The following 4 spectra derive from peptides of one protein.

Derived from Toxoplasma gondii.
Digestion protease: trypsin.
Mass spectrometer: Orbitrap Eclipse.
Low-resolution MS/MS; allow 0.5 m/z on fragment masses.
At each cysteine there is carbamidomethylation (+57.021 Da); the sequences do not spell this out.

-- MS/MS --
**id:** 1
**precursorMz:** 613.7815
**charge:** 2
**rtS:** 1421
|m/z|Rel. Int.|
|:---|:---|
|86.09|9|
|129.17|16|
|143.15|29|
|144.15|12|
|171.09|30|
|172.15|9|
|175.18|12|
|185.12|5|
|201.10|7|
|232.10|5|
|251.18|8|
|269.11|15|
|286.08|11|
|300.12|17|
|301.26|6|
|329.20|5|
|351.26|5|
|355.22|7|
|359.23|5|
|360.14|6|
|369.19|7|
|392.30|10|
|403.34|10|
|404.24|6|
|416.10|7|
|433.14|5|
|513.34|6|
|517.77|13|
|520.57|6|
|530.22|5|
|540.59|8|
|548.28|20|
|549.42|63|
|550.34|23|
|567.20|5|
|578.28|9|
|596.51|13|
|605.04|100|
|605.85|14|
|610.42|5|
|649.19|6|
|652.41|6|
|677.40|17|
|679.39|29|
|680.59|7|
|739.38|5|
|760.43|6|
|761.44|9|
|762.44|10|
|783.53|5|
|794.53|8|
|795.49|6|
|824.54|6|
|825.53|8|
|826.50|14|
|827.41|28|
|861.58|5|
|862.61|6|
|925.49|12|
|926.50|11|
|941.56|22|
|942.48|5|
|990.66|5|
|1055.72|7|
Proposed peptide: ERFDEFGNGR - 99%
Peak annotations: 175.18: y1, 232.10: y2, 269.11: b2-NH3, 286.08: b2, 329.20: y3-NH3, 403.34: y4, 416.10: b3-NH3, 433.14: b3, 530.22: b4-H2O, 548.28: b4, 549.42: y9++, 550.34: y5, 605.04: precursor-H2O++, 677.40: b5, 679.39: y6, 794.53: y7, 824.54: b6, 941.56: y8, 942.48: y8 M+1

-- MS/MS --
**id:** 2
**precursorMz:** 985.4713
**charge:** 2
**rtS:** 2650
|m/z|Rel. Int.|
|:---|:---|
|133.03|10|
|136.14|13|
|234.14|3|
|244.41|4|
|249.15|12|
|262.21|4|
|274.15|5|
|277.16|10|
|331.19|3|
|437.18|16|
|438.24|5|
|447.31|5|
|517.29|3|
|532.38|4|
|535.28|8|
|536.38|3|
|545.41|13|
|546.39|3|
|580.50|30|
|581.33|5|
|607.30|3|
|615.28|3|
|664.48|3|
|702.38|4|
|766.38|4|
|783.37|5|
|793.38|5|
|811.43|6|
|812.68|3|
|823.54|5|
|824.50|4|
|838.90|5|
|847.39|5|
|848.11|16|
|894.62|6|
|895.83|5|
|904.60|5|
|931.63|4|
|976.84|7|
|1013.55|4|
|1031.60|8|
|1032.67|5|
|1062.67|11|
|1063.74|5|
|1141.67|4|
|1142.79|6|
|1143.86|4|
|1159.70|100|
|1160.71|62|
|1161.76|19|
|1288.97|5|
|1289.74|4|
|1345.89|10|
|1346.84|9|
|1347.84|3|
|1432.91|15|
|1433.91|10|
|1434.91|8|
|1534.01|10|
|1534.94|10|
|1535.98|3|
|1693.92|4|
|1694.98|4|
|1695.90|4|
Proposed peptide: YLCTSGEPPAAYDRLEK - 99%
Peak annotations: 249.15: a2, 277.16: b2, 437.18: b3, 438.24: b3 M+1, 545.41: y4, 546.39: y4 M+1, 580.50: y10++, 607.30: b5-H2O, 783.37: a7, 793.38: b7-H2O, 811.43: b7, 823.54: y6, 894.62: y7, 1062.67: y9, 1063.74: y9 M+1, 1141.67: y10-H2O, 1142.79: y10-NH3, 1143.86: y10-NH3 M+1, 1159.70: y10, 1160.71: y10 M+1, 1345.89: y12, 1346.84: y12 M+1, 1432.91: y13, 1433.91: y13 M+1, 1534.01: y14, 1534.94: y14 M+1, 1693.92: y15

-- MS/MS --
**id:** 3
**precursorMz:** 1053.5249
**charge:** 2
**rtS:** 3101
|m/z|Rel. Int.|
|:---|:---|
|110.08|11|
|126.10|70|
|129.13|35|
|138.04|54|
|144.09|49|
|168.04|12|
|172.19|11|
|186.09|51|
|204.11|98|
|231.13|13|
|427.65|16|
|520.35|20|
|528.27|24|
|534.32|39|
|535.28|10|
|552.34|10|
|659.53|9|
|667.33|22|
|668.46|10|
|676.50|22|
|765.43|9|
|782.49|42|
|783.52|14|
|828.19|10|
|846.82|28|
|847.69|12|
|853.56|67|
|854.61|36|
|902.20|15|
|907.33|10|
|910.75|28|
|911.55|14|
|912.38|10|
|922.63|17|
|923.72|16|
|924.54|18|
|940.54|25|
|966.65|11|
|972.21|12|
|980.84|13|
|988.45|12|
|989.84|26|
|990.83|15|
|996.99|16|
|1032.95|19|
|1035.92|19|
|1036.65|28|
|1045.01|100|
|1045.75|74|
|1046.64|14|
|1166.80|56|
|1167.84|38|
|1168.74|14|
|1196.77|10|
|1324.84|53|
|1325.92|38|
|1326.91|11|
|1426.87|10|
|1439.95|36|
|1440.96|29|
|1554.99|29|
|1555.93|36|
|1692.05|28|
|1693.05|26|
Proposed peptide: NGDKHDDGTPFFVRPYIK - 99%
Peak annotations: 144.09: a2, 172.19: b2, 520.35: y4, 534.32: b5-H2O, 535.28: b5-H2O M+1, 552.34: b5, 659.53: y5-NH3, 667.33: b6, 668.46: b6 M+1, 676.50: y5, 765.43: b7-NH3, 782.49: b7, 783.52: b7 M+1, 846.82: y14++, 910.75: y15++, 922.63: y7, 940.54: b9, 980.84: b17++, 996.99: y17++, 1045.01: precursor-H2O++, 1166.80: y9, 1167.84: y9 M+1, 1324.84: y11, 1325.92: y11 M+1, 1439.95: y12, 1440.96: y12 M+1, 1554.99: y13, 1692.05: y14, 1693.05: y14 M+1

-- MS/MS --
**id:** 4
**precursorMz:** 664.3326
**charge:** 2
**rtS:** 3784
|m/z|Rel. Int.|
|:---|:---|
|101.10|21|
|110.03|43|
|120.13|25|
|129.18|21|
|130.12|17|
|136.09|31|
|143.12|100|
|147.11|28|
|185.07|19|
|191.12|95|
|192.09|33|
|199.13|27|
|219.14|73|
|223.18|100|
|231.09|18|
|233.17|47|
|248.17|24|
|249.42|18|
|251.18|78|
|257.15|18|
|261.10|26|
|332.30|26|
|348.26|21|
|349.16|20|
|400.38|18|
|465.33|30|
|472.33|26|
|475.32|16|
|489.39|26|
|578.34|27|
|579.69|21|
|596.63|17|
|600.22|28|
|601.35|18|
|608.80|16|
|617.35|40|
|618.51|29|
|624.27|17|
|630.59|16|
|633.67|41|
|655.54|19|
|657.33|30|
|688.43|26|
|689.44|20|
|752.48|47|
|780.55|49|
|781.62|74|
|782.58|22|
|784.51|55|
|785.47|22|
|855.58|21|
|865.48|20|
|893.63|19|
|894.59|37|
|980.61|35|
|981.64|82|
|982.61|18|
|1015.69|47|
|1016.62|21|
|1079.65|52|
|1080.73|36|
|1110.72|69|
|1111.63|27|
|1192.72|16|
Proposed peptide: SMESLYQQITK - 99%
Peak annotations: 129.18: y1-H2O, 136.09: Imm-Y, 147.11: y1, 191.12: a2, 219.14: b2, 248.17: y2, 348.26: b3, 472.33: y4-NH3, 489.39: y4, 617.35: y5, 655.54: precursor-H2O++, 780.55: y6, 893.63: y7, 980.61: y8

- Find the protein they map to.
  Doublecortin domain-containing protein (TGME49_256030, A0A125YHL5).

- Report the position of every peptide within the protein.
  ERFDEFGNGR (88-97), NGDKHDDGTPFFVRPYIK (159-176), SMESLYQQITK (177-187), YLCTSGEPPAAYDRLEK (219-235).

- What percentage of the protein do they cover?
  Coverage 22% (56/256 residues).